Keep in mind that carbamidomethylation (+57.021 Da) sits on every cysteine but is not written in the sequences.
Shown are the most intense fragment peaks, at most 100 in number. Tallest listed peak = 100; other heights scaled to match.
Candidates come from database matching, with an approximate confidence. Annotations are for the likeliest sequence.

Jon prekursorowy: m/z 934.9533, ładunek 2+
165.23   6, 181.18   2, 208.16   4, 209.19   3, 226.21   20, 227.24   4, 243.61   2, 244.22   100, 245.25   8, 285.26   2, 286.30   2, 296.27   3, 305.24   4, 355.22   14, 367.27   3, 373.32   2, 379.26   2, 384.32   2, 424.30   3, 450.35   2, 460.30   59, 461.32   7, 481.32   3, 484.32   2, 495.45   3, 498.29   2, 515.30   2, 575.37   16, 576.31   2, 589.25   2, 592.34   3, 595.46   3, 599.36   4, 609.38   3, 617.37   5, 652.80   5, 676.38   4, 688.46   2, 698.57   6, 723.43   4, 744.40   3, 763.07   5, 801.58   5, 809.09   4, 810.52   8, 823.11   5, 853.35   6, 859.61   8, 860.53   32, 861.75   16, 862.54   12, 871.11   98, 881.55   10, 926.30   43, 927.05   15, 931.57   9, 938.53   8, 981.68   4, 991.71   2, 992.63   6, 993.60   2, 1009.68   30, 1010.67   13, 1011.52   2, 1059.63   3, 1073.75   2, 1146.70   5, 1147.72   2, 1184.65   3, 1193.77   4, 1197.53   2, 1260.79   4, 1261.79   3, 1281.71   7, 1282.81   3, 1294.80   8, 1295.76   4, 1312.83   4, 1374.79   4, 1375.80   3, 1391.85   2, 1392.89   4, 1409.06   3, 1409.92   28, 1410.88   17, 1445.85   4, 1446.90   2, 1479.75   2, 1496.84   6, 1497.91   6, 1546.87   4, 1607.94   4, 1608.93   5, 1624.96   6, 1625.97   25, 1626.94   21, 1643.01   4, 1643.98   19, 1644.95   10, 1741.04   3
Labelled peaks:
244.22 y2
373.32 y3
460.30 y4
575.37 y5
676.38 y6
860.53 y8
931.57 y9
1059.63 y10
1146.70 y11
1260.79 y12
1374.79 y13
1445.85 y14
1546.87 y15
1643.98 y16
1741.04 y17
871.11 y17^2
226.21 b2
424.30 b4
495.45 b5
609.38 b6
810.52 b8
938.53 b9
1009.68 b10
1193.77 b12
1294.80 b13
1409.92 b14
1496.84 b15
1625.97 b16
355.22 y3-H2O
208.16 b2-H2O
305.24 b3-H2O
592.34 b6-NH3
991.71 b10-H2O
992.63 b10-NH3
1391.85 b14-H2O
1392.89 b14-NH3
1479.75 b15-NH3
1607.94 b16-H2O
1608.93 b16-NH3
981.68 a10
926.30 prec-H2O^2
461.32 y4 iso1
576.31 y5 iso1
993.60 b10-NH3 iso1
1010.67 b10 iso1
1147.72 y11 iso1
1261.79 y12 iso1
1295.76 b13 iso1
1375.80 y13 iso1
1410.88 b14 iso1
1446.90 y14 iso1
1497.91 b15 iso1
1626.94 b16 iso1
1644.95 y16 iso1
ID: KPPTANNSQAPSTN(+0.98)SEPK
Chance of being right: 99%
Modified residues: deamidation on N14; Calculated monoisotopic mass: 1867.8912 Da; Error: +0.5 ppm; Share of listed intensity explained: 77%; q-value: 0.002; Protein match: Serine/threonine-protein kinase tousled-like 1 (TLK1, Q9UKI8); Location: 350-367; Species: Homo sapiens; Precursor neutral mass: 1867.892 Da

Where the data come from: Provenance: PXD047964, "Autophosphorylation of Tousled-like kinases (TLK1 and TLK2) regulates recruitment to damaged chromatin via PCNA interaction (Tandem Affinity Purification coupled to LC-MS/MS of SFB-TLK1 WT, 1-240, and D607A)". Species of origin: Homo sapiens. Sample conditions: strain: HEK293T; material: cells; treatment: tandem affinity purification with SFB-TLK1 bait; extract: streptavidin and S-protein affinity purified complexes. Proteins were cut into peptides with trypsin. The instrument used was Orbitrap Fusion Lumos. Fragment tolerance: 0.5 m/z.